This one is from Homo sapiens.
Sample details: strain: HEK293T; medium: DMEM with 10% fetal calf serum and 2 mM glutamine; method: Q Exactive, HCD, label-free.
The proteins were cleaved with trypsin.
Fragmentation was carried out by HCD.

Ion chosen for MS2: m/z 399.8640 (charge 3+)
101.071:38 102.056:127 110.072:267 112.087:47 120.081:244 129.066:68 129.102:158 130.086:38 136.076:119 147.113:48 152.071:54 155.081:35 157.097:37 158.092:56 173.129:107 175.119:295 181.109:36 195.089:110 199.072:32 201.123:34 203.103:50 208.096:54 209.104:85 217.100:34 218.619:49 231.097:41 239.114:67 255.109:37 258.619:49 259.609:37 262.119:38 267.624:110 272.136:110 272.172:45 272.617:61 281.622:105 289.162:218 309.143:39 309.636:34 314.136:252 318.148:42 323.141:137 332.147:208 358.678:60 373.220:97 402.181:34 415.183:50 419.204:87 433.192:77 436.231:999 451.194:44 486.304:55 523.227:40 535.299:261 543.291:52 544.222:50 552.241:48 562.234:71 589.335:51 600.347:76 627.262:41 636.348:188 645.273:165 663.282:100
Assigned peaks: 175.12 y1, 289.16 y2, 436.23 y3, 218.62 y3++, 535.30 y4, 636.35 y5, 195.09 b2, 332.15 b3, 433.19 b4, 217.10 b4++, 562.23 b5, 281.62 b5++, 663.28 b6, 158.09 y1-NH3, 272.14 y2-NH3, 419.20 y3-NH3, 314.14 b3-H2O, 415.18 b4-H2O, 208.10 b4-H2O++, 544.22 b5-H2O, 272.62 b5-H2O++, 645.27 b6-H2O, 323.14 b6-H2O++, 173.13 internal-TV-CO, 201.12 internal-TV, 203.10 internal-TE-CO, 231.10 internal-TE, 239.11 internal-HT, 262.12 internal-FN, 102.06 immonium E, 110.07 immonium H, 112.09 immonium R-NH3, 120.08 immonium F
Top hit: GHHTETVFNR
Assignment confidence: 0.99
PTMs: none
Elemental formula: C51H76N18O16
Mass error: +1.3 ppm
Matched intensity: 73%
Source protein: Chromodomain-helicase-DNA-binding protein 8 (CHD8, Q9HCK8)
Residues: 2395-2404
Organism: Homo sapiens
Neutral mass: 1196.570 Da
Residues the ladder does not order: G1-H2